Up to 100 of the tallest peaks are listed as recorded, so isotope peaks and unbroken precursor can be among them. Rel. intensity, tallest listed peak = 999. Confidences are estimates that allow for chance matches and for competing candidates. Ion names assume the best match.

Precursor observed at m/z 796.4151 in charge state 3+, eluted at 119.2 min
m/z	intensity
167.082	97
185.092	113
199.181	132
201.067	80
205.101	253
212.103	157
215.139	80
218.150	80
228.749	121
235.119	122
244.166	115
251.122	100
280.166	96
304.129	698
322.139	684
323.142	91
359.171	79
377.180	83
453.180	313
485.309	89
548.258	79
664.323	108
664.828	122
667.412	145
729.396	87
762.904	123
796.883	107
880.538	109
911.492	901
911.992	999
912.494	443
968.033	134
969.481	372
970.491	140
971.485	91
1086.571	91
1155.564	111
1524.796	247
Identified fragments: y6 (667.412); y8 (880.538); y14 (1524.796); y14^2+ (762.904); y17^2+ (911.492); y18^2+ (968.033); b3 (322.139); b4 (453.180); b3-18 (304.129); b5-18 (548.258); internal PS-18 (167.082); internal PS (185.092); b3 13C (323.142); y17^2+ 13C (911.992); y17^2+ 13C2 (912.494)
Match: SSFMLPSIGSEELEGRPPINVK
ID confidence: 90%
Next best: -
Modifications: none; Elemental formula: C105H171N27O34S; Precursor mass error: +1.3 ppm; Intensity explained: 65%; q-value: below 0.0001; Protein: MHD domain-containing protein (apm-1, O01755); Position in protein: 361-382; Precursor neutral mass: 2386.223 Da

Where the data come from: The sample was obtained from Caenorhabditis elegans. The sample: material: whole animals, neuronal proteins labelled by TurboID; genotype: pan-neuronal pkc-1(A160E) gain of function; pan-neuronal TurboID; time: young adult; extract: streptavidin-enriched proteins, total peptides. The digesting enzyme was trypsin. Spectra were recorded on Q Exactive HF using HCD fragmentation.